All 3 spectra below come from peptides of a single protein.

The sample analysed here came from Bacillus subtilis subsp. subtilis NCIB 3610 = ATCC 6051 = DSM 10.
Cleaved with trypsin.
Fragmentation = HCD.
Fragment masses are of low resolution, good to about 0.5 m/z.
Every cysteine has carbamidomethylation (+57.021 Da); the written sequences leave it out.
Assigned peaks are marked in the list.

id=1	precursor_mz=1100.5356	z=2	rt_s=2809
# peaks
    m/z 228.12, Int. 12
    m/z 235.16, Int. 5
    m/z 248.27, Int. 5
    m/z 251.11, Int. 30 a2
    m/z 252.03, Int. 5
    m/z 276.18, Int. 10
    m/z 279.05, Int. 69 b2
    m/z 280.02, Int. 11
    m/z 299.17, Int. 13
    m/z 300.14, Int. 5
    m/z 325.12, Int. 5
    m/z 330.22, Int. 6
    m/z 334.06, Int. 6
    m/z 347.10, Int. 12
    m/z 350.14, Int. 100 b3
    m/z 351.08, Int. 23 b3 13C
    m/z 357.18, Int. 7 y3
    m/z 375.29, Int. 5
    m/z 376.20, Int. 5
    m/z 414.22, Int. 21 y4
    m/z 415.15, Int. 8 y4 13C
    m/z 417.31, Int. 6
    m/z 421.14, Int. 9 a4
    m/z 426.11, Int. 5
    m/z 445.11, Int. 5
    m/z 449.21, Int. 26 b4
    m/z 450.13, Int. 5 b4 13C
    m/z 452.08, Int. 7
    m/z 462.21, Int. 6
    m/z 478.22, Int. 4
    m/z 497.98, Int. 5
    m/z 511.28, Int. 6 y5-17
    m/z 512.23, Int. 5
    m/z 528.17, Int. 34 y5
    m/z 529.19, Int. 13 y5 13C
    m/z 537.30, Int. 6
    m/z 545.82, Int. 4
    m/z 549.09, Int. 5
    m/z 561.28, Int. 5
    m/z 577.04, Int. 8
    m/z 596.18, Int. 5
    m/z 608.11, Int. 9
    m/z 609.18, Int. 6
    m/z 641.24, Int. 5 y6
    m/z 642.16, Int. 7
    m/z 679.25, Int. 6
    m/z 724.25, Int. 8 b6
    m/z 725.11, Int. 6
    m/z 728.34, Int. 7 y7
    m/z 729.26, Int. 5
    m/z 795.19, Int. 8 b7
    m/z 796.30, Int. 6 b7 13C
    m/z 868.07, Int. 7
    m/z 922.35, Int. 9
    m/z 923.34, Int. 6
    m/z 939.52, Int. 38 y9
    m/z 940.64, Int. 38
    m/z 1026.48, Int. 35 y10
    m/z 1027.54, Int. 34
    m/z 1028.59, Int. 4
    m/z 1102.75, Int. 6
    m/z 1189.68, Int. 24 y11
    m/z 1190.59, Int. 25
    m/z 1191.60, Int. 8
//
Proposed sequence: DYAVQFASEYSPNSLNGPIK
P(correct): 99%

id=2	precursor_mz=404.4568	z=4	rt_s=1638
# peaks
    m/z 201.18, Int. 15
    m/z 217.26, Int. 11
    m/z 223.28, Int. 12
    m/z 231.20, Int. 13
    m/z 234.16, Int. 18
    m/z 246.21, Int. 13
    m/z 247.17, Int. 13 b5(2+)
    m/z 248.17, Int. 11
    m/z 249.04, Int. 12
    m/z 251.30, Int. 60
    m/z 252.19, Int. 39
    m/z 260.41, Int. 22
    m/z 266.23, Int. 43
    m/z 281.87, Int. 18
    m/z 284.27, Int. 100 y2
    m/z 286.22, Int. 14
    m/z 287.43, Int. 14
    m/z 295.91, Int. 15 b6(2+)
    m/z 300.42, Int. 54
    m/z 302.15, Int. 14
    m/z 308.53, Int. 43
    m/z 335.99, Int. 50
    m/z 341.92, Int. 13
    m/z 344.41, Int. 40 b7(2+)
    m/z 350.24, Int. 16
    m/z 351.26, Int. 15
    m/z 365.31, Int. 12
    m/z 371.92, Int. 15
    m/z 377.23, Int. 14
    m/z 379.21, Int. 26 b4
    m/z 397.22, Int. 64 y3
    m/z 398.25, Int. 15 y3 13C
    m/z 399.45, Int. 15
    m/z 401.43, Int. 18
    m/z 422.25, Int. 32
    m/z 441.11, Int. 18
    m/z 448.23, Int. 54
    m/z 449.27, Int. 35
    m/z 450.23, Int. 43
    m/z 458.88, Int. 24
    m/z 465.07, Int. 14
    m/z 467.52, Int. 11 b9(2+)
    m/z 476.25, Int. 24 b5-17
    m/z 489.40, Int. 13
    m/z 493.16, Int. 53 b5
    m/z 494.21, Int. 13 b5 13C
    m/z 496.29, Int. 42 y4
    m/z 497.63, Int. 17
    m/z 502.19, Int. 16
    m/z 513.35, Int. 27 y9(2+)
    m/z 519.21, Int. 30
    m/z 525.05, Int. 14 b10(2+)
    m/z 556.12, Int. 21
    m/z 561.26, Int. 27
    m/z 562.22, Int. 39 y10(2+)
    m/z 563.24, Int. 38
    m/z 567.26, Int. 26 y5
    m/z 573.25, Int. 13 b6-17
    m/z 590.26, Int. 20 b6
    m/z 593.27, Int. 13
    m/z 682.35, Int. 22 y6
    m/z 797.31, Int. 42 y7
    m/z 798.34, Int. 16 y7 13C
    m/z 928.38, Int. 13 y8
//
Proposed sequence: AGLHNPPMDDAVIHK
P(correct): 99%

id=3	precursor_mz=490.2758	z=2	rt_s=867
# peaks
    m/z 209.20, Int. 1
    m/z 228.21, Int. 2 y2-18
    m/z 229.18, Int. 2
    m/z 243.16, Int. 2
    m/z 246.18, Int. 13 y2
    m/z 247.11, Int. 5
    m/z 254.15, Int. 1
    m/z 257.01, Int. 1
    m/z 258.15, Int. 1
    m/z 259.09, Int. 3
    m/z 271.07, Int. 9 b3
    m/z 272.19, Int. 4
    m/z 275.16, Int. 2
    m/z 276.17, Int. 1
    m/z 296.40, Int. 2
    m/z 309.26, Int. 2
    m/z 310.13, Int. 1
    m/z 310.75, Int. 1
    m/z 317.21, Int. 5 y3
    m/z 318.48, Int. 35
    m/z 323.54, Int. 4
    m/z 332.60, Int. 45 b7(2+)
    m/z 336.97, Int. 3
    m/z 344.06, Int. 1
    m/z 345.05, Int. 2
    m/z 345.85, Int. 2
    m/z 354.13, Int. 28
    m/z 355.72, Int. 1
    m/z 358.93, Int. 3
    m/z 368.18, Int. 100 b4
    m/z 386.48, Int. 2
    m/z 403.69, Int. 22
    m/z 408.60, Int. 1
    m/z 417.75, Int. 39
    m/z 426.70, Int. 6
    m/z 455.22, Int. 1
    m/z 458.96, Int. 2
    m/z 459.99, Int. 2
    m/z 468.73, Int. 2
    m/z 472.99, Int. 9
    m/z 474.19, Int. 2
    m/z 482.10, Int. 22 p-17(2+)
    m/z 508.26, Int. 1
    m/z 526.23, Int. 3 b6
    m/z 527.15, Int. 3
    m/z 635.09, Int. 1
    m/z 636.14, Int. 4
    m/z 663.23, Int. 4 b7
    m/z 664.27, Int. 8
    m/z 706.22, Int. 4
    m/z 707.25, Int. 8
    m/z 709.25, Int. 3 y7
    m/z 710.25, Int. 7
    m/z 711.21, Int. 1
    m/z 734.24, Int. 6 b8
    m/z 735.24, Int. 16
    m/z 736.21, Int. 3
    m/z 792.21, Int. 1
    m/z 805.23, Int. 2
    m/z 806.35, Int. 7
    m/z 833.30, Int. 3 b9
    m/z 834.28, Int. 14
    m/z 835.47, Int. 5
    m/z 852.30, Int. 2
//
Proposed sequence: GGRPGTHAVK
P(correct): 99%

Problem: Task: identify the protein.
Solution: Putative acyl-CoA dehydrogenase YdbM (ydbM, P96608).

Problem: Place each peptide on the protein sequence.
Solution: GGRPGTHAVK (136-145), DYAVQFASEYSPNSLNGPIK (255-274), AGLHNPPMDDAVIHK (359-373).

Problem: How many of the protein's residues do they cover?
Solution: The sequence coverage is 45 of 381 residues, equal to 12%.